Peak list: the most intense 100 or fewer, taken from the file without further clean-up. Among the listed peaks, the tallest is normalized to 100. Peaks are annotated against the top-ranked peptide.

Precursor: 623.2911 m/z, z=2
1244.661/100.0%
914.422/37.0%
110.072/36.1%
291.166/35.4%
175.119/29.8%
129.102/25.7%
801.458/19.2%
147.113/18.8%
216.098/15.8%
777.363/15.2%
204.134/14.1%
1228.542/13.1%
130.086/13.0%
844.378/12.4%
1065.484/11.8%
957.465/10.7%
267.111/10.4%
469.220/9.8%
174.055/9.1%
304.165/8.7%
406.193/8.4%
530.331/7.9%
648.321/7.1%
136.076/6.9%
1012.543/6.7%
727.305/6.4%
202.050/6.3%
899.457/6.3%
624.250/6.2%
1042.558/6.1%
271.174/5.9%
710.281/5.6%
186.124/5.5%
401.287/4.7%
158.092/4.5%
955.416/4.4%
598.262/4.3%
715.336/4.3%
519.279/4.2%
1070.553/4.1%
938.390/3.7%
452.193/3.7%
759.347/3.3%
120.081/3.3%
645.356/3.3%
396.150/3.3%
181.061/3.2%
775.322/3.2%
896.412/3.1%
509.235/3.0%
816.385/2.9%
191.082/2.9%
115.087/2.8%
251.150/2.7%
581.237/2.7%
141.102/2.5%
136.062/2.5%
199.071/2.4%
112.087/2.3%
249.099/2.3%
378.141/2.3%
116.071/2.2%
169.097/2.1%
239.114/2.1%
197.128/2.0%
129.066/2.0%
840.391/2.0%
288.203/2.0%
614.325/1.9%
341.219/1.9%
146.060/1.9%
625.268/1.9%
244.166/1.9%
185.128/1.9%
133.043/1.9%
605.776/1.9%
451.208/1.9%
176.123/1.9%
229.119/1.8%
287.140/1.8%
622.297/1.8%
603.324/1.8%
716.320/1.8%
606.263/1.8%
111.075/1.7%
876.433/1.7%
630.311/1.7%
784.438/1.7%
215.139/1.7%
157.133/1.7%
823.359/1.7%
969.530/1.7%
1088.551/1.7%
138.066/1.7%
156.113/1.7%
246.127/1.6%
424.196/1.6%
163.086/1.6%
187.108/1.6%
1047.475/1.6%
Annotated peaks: 110.072 imm(H), 111.075 imm(H)+i, 129.102 y1-18, 130.086 y1-17, 147.113 y1, 186.124 y2-18, 187.108 y2-17, 191.082 a1, 204.134 y2, 291.166 y3, 304.165 a2, 378.141 int HEE-18, 396.150 int HEE, 406.193 y4, 451.208 b3-18, 469.220 b3, 509.235 int LHEE, 519.279 y5, 598.262 b4, 630.311 y6-18, 648.321 y6, 727.305 b5, 759.347 y7-18, 777.363 y7, 840.391 b6, 896.412 y8-18, 914.422 y8, 955.416 b7
Peptide call: W[+31.9898]LHEEIDSGK
Confidence: highly likely, 90%
Next best: -
Modified residues: dioxidation on W1
Monoisotopic mass: 1244.5673 Da
Mass error: +0.3 ppm
Share of listed intensity explained: 40%
Backbone bonds with an ion: 8 of 9
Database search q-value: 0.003
Observed mass: 1244.568 Da

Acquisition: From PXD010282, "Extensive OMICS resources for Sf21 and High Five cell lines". The study covers Spodoptera frugiperda and Trichoplusia ni. Sample details: strain: Sf21; material: cells; extract: tryptic peptides, high pH reversed-phase prefractionated; method: MaxQuant Andromeda peak list, HCD FTMS. The sample was digested using trypsin. Fragments with a clear isotope pattern were recalculated as singly charged ions.